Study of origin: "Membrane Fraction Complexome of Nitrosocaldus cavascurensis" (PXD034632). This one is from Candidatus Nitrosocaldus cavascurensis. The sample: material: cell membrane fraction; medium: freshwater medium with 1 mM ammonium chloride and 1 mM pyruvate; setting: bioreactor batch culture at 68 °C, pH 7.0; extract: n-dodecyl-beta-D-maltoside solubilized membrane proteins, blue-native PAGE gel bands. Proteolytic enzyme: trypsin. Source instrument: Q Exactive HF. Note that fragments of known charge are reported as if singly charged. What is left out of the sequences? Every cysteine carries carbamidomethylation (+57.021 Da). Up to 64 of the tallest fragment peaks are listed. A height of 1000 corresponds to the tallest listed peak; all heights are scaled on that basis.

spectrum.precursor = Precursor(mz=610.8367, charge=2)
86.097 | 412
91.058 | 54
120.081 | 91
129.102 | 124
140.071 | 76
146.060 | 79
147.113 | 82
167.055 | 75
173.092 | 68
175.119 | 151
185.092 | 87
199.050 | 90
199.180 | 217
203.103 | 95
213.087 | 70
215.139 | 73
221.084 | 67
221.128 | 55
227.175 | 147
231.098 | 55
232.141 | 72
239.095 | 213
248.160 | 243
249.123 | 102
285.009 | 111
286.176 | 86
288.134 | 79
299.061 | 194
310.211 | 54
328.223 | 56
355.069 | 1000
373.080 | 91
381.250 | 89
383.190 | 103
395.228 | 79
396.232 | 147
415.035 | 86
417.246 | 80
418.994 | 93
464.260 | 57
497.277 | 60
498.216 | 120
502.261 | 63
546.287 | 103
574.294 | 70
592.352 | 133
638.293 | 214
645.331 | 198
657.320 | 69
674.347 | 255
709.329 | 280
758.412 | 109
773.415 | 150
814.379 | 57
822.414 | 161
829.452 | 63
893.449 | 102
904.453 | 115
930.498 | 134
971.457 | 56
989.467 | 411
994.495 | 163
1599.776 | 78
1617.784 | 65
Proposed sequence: LLTALATSM(+15.99)QR
Probability correct: 0.99
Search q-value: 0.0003
Source protein: ABC-type nitrate/sulfonate/bicarbonate transport system, permease component (NCAV_1334, A0A2K5AS71)
Neutral mass: 1219.659 Da
Order not shown by the fragments: T7-Q10
Ion assignments:
immonium L/I 86.097
y6 709.329
a2 199.180
y5 638.293
y6-CH4SO 645.331
y9 994.495
y7 822.414
y1 175.119
b2 227.175
y9-CH4SO 930.498
y7-CH4SO 758.412
y8 893.449
b4-H2O 381.250
internal LTA 286.176
y5-CH4SO 574.294
y8-CH4SO 829.452
b3 328.223
b3-H2O 310.211